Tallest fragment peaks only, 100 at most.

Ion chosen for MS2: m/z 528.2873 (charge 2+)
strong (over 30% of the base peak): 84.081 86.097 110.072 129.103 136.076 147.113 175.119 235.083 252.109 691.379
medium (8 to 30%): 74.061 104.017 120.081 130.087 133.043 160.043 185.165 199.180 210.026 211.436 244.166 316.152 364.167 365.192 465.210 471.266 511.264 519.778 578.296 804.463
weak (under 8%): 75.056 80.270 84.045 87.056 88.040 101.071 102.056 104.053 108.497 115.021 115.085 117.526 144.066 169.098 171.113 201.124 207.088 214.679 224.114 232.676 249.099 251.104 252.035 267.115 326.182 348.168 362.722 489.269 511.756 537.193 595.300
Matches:
- NHLLLTGC[+57.0215]K (firm)
Mods: carbamidomethylation on C8; Formula: C45H78N14O13S; Calculated monoisotopic mass: 1054.5593 Da; Mass error: +0.7 ppm; Intensity explained: 63%
Fragment ions: 74.061 = imm. T, 84.081 = imm. K-NH3, 86.097 = imm. L/I, 87.056 = a1, 110.072 = imm. H, 129.103 = y1-H2O, 130.087 = y1-NH3, 133.043 = imm. C(cam), 147.113 = y1, 224.114 = a2, 235.083 = b2-NH3, 252.109 = b2, 348.168 = b3-NH3, 364.167 = y3, 365.192 = b3, 465.210 = y4, 471.266 = y8 2+, 519.778 = precursor-NH3 2+, 578.296 = y5, 691.379 = y6, 804.463 = y7

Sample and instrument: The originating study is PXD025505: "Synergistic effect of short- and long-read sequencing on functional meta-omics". Sample details: organism: human gut metagenome; material: feces; clinical group: healthy; extract: protein fraction from sequential DNA/RNA/protein extraction, in-gel tryptic digest. Proteolytic enzyme: trypsin. Acquired on Q Exactive HF.